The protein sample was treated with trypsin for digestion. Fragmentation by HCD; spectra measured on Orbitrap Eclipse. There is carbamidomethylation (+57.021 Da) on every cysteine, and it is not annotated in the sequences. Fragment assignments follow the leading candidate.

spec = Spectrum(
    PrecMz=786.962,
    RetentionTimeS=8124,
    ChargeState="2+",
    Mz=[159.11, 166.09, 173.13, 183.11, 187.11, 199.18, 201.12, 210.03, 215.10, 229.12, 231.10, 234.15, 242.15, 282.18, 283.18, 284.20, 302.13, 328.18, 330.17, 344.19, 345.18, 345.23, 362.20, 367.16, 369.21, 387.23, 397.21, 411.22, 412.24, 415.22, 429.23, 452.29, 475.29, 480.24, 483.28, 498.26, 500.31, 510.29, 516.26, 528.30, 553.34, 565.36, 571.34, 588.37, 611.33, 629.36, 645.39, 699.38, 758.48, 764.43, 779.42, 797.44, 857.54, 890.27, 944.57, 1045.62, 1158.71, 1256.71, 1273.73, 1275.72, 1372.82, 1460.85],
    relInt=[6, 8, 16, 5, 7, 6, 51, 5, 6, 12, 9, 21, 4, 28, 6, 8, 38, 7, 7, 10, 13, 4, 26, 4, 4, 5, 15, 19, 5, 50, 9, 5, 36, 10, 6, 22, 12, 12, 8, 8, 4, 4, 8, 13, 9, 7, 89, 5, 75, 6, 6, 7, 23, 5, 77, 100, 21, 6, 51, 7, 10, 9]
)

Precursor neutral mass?
The m/z less the proton mass (1.00728), all multiplied by 2, is 1571.909 Da.

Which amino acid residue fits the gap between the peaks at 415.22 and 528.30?
Difference 113.08, in line with leucine or isoleucine (L/I) (residue mass 113.08).

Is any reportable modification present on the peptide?
None.

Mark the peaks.
159.11 is internal SV-CO, 173.13 is a2, 183.11 is b2-H2O, 187.11 is internal SV, 201.12 is b2, 215.10 is internal VD, 229.12 is internal DL, 234.15 is y2, 242.15 is internal LQ, 282.18 is b3-H2O, 284.20 is internal LGL, 302.13 is internal SVD, 328.18 is internal VDL, 330.17 is internal DLT, 344.19 is y3-H2O, 345.18 is y3-NH3, 362.20 is y3, 387.23 is a4, 397.21 is b4-H2O, 415.22 is b4, 429.23 is internal VDLT, 475.29 is y4, 500.31 is a5, 510.29 is b5-H2O, 528.30 is b5, 571.34 is y5-NH3, 588.37 is y5, 611.33 is b6-H2O, 629.36 is b6, 645.39 is y6, 758.48 is y7, 797.44 is b8-H2O, 857.54 is y8, 944.57 is y9, 1045.62 is y10, 1158.71 is y11, 1256.71 is y12-NH3, 1273.73 is y12

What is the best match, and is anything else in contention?
LSVDLTSVLGLLQSK (0.99)

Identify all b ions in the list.
b2, b4, b5 and b6.

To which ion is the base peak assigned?
mz=1045.62; ion=y10; description=the last 10 residues (TSVLGLLQSK), charge 1+

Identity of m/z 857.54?
The peak at m/z 857.54 comes from y8, that is, the last 8 residues (VLGLLQSK), charge 1+.